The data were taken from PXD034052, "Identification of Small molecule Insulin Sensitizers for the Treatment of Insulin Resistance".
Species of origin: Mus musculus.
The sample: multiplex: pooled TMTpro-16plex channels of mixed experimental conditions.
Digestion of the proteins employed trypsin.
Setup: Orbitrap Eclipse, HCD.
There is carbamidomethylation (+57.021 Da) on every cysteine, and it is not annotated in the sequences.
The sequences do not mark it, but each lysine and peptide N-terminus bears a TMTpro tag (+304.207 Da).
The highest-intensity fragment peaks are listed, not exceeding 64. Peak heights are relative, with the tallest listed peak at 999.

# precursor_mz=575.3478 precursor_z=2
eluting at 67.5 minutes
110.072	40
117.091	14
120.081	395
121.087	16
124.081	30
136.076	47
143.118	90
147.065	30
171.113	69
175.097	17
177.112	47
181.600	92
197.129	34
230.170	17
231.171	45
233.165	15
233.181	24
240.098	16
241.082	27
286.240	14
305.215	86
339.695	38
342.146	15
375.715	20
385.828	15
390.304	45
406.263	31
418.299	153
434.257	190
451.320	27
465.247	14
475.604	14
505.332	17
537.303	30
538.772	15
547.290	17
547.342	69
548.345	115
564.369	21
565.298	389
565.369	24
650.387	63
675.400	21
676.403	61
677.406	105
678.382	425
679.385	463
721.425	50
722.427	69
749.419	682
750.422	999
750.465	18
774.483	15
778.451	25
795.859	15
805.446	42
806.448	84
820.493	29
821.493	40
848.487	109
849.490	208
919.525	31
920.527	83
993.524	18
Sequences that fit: {"EMLAVAVL": "very strong"}
Modifications: only the fixed ones | Backbone bonds with an ion: 6 of 7 | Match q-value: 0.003 | Protein: Golgi-resident adenosine 3',5'-bisphosphate 3'-phosphatase (Bpnt2, Q80V26) | Location: 63-70 | Protein's organism: Mus musculus | Measured neutral mass: 1148.681 Da | Specificity: one end was not made by the enzyme | Stretches of unproven order: V7-L8
Peak identities: y2 = 231.171 | b1 = 434.257 | b2 = 565.298 | b3 = 678.382 | b4 = 749.419 | b5 = 848.487 | b6 = 919.525 | b2-H2O = 547.290 | a1 = 406.263 | a2 = 537.303 | a3 = 650.387 | a4 = 721.425 | a5 = 820.493 | tag ion = 305.215